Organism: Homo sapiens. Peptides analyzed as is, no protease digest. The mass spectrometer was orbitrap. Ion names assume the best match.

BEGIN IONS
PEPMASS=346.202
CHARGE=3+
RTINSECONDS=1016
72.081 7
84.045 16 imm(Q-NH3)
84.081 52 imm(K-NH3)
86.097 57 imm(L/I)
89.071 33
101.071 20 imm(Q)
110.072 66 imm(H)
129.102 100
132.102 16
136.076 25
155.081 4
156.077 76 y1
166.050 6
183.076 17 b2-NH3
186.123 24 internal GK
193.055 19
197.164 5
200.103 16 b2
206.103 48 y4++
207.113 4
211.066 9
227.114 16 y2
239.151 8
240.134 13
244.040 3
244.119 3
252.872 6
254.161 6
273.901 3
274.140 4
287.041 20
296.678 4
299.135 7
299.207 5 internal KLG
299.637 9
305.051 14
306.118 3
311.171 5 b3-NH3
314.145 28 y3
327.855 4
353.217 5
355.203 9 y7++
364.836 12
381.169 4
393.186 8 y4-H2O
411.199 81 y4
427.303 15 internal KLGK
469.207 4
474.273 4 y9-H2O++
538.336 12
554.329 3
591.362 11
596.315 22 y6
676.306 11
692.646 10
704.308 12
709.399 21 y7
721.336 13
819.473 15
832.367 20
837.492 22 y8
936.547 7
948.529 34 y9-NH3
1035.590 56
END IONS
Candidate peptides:
1. AQKLGKPSAH [firm]
PTMs: none | Monoisotopic mass: 1035.5825 Da | Share of listed intensity explained: 55% | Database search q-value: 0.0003 | Source protein: TP53-binding protein 1 (TP53BP1, Q12888) | Species: Homo sapiens | Observed mass: 1035.584 Da | Order not fixed by the main ion series: A1-Q2, G5-K6